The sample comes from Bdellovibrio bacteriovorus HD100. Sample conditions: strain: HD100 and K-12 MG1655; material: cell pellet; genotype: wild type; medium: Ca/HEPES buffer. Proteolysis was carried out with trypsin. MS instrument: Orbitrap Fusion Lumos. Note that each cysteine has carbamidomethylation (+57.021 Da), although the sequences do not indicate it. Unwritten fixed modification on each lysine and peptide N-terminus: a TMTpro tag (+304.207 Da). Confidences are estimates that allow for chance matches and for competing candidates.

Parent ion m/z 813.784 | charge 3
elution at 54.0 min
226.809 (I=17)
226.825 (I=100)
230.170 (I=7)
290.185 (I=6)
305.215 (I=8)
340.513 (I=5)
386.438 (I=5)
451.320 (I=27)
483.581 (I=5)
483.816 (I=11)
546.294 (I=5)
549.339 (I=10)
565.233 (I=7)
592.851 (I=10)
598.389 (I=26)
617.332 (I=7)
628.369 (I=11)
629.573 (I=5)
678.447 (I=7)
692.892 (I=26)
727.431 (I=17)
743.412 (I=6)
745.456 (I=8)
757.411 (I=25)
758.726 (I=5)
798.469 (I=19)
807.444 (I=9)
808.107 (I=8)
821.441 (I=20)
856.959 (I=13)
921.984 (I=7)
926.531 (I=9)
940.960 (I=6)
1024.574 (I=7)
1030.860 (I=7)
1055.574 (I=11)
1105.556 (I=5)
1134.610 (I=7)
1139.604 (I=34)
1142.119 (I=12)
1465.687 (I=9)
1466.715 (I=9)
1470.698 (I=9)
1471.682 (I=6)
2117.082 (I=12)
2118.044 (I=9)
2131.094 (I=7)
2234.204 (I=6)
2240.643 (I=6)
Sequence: KQTMSAEEQAEFK (prob. 99%)
Mods: only the fixed ones
Chemical formula: C88[13C]21H178N20[15N]6O33S
Calculated monoisotopic mass: 2438.3297 Da
Matched intensity: 41%
Bonds covered: 10 of 12
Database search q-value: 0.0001
Species: Bdellovibrio bacteriovorus
Observed mass: 2438.330 Da
Order taken from the database: K1-T3
Peak labels:
451.320 → y1
692.892 → b7++
598.389 → y2
757.411 → b8++
821.441 → b9++
798.469 → y4
727.431 → y3
856.959 → b10++
483.816 → b3++
628.369 → b6++
1055.574 → y6
592.851 → b5++
549.339 → b4++
926.531 → y5
305.215 → cleaved tag
808.107 → prec-NH3+++